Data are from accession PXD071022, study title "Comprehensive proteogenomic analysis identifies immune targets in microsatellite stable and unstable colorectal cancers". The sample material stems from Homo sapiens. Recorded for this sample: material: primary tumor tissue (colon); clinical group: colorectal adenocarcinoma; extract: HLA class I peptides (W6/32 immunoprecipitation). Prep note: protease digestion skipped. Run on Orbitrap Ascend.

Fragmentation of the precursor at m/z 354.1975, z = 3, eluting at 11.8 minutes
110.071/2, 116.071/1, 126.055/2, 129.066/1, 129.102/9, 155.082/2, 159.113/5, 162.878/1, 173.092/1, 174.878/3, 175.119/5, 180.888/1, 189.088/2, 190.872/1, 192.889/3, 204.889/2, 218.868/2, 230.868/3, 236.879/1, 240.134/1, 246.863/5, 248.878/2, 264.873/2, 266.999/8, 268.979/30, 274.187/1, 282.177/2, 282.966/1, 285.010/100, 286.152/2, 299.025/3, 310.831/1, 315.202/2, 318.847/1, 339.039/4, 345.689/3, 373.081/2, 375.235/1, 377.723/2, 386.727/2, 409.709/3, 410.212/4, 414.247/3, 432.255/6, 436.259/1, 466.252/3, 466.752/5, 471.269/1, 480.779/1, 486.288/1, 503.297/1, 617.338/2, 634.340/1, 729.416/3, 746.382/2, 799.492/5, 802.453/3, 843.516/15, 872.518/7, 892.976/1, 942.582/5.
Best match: SVKENAGTVR
Est. probability: 90%
Formula: C43H77N15O16 | Explained intensity: 10% | Bonds covered: 7 of 9 | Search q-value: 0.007 | Protein match: Protein pelota homolog (PELO, Q9BRX2) | Protein positions: 335-344 | Taxon: Homo sapiens | Observed mass: 1059.571 Da | Order not shown by the fragments: S1-K3
Ion assignments:
175.119  y1
274.187  y2
375.235  y3
432.255  y4
503.297  y5
617.338  y6
746.382  y7
315.202  b3
414.247  y4-H2O
159.113  a2